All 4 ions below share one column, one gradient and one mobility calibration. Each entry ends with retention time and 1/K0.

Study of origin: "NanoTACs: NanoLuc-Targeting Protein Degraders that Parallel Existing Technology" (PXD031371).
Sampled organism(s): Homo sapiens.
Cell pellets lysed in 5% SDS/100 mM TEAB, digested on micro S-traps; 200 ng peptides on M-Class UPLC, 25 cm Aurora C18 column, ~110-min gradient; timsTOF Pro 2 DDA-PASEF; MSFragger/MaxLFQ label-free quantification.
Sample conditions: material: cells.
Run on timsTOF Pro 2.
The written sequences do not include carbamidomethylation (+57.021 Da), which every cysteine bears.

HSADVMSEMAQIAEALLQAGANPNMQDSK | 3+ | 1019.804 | 117.8 min | 1.030
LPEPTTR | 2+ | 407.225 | 35.1 min | 0.733
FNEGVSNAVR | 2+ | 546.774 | 42.4 min | 0.840
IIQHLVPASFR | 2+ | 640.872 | 64.5 min | 0.946